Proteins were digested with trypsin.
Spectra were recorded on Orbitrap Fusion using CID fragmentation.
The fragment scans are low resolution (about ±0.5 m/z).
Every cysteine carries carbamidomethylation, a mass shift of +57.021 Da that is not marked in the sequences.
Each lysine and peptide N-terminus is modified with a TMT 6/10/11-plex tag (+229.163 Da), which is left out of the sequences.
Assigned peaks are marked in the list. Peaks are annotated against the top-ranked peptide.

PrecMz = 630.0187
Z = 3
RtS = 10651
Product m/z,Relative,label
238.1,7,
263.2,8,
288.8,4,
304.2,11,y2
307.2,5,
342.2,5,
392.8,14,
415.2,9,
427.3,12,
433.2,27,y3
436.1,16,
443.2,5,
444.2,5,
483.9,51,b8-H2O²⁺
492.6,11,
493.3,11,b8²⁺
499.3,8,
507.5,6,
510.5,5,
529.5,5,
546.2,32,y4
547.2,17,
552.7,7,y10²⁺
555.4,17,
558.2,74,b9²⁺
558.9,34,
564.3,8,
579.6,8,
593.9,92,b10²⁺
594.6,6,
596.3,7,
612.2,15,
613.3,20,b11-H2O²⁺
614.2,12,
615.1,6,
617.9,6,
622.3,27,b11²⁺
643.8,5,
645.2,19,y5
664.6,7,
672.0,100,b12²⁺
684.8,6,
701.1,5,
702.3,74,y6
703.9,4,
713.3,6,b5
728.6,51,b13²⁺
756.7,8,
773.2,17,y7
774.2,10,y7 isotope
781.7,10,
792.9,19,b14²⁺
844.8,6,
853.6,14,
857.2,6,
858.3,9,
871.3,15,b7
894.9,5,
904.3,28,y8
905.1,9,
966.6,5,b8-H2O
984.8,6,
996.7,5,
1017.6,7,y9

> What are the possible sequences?
LADLAASLMAGVIEER
Estimated probability: 99%

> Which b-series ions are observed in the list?
b5, b7, b8, b9, b10, b11, b12, b13 and b14.

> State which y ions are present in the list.
y2, y3, y4, y5, y6, y7, y8, y9 and y10.

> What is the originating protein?
Uncharacterized protein (PAPYR_871, A0ABQ8UUQ2), residues 441 to 456.

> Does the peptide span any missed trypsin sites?
No, none.